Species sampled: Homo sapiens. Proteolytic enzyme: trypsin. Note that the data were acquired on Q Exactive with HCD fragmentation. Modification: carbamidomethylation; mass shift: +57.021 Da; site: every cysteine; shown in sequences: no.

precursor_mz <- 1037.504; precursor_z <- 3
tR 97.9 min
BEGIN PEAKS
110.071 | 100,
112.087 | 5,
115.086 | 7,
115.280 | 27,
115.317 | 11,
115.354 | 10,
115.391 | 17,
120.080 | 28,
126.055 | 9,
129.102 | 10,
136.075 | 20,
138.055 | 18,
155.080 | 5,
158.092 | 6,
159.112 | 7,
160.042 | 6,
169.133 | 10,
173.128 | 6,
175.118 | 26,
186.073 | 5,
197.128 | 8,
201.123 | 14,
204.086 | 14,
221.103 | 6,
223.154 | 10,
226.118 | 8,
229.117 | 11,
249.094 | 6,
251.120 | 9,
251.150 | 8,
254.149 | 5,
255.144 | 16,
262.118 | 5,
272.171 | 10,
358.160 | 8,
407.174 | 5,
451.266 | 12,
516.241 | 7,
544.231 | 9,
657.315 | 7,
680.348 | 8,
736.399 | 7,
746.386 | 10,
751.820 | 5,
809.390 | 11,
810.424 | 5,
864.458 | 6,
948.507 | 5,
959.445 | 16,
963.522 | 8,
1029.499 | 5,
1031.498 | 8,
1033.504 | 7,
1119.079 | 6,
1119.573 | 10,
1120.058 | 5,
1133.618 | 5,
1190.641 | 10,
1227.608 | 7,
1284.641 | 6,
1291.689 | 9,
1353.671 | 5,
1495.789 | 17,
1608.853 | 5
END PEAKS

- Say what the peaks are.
  - 110.07: imm H
- 120.08: imm F
- 175.12: y1
- 136.08: imm Y
- 1495.79: y14
- 201.12: int. LD-CO
- 451.27: y3
- 229.12: int. LD
- 1190.64: y11
- 223.15: int. HI-CO
- 1291.69: y12
- 251.12: a2
- 544.23: b4
- 251.15: int. HI
- 963.52: y8
- 1031.50: p-H2O^3
- 657.32: b5
- 516.24: a4
- 1227.61: y22^2
- 736.40: y6
- 864.46: y7
- 158.09: y1-NH3
- 1608.85: y15
- 407.17: b3
- 1133.62: y10
- 112.09: imm R-NH3
- 751.82: b12^2

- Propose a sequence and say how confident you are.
    MFQHIEESFSEHLGFTGGIVQGLDLYR - 99%

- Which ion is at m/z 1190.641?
  What appears at m/z 1190.641 is y11, namely the last 11 residues (GGIVQGLDLYR), charge 1+.

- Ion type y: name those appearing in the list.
  y1, y3, y6, y7, y8, y10, y11, y12, y14, y15 and y22.